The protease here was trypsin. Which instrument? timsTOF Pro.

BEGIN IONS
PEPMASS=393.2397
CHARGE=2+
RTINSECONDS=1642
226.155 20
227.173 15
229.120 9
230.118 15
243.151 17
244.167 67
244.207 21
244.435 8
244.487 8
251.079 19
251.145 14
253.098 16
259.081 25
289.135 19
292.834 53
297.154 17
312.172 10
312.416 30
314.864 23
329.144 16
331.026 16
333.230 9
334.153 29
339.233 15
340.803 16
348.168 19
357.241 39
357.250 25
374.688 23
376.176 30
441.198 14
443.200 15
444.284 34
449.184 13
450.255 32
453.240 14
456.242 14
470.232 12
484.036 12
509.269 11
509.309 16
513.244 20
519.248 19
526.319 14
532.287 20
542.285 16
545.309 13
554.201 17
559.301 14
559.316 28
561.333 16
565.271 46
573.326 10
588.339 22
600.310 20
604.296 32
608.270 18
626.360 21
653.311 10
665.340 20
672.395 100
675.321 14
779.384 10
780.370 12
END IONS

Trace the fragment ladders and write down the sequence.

In neutral form, the 2+ precursor at m/z 393.2397 has a mass of 784.465 Da.

y ladder, starting at 19.018 for water plus a proton, read from the C-terminus:
y2 244.167: +225.149 = a gap that may be K + P (this step gives no order)
y3 357.250: +113.083 = L/I
y4 444.284: +87.034 = S
y5 559.301: +115.017 = D
y6 672.395: +113.094 = L/I
From: last y ion; to: whole peptide (MH+); difference: 113.08 = L/I

What the steps support is LLDSL(225.149 Da); they leave the rest open. I and L are not distinguished.

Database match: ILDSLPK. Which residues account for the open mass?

225.149 Da is PK, whose residues add up to 225.148.
Calculated mass 784.469 Da; observed 784.465 Da.

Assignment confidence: confident, 98%
Matched peaks: 244.167: y2 | 357.250: y3 | 444.284: y4 | 559.301: y5 | 672.395: y6 | 227.173: b2 | 226.155: y2-H2O | 542.285: y5-NH3